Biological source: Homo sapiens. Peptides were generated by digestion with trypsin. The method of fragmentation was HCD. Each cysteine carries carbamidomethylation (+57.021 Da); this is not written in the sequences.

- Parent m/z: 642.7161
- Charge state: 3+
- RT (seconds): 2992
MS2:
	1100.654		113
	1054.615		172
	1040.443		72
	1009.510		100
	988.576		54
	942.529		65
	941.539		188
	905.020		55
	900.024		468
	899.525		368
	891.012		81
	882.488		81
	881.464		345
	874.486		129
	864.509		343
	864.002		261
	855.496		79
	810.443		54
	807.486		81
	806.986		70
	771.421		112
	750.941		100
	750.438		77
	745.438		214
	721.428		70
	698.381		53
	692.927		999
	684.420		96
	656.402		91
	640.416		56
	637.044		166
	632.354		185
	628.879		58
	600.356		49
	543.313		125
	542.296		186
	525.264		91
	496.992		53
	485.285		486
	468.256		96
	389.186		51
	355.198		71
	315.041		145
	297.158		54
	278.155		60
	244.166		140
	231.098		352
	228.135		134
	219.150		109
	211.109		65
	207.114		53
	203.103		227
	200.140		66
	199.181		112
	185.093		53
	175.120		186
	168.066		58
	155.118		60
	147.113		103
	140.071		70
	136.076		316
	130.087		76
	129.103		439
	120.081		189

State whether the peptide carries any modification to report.
No, none.

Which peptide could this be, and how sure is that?
KANLDKRLLELFPVNR
Probability: 0.99

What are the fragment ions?
175.120,y1
485.285,y4
632.354,y5
745.438,y6
874.486,y7
1100.654,y9
628.879,y10²⁺
692.927,y11²⁺
750.438,y12²⁺
806.986,y13²⁺
864.002,y14²⁺
899.525,y15²⁺
200.140,b2
542.296,b5
721.428,b12²⁺
468.256,y4-NH3
684.420,y11-NH3²⁺
855.496,y14-NH3²⁺
891.012,y15-NH3²⁺
297.158,b3-NH3
525.264,b5-NH3
637.044,prec-NH3³⁺
228.135,internal NL
120.081,immonium F
750.941,y12²⁺ M+1
807.486,y13²⁺ M+1
864.509,y14²⁺ M+1
900.024,y15²⁺ M+1

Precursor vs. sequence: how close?
Computed m/z 642.7143, giving +2.8 ppm error.

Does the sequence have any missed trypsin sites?
3, after K1, K6 and R7.